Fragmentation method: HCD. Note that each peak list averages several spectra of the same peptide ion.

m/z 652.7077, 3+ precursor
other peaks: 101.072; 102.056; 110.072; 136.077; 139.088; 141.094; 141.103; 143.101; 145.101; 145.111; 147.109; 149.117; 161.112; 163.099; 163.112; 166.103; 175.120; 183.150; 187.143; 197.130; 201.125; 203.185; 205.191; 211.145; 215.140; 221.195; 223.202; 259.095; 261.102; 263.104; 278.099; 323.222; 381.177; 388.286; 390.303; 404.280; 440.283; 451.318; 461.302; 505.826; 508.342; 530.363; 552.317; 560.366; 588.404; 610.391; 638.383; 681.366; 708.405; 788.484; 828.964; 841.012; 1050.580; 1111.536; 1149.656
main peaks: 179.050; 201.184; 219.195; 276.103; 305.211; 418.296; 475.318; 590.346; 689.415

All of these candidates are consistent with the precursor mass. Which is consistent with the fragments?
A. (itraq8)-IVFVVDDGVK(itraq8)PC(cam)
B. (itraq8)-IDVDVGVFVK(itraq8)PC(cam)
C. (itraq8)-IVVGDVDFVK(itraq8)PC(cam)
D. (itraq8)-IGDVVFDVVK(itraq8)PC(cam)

D
Matched b and y ions: 6 for A, 6 for B, 7 for C and 11 for D.

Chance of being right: 99%
Fragment ions: y2 at 276.103 | y1 at 179.050 | b3 at 590.346 | b4 at 689.415 | b2 at 475.318 | b1 at 418.296 | whole tag at 305.211 | b7 at 1050.580 | b5 at 788.484 | internal-FD at 263.104 | internal-K(itraq8)P at 530.363 | b8 at 1149.656 | y3 at 708.405 | a1 at 390.303 | b10^2+ at 841.012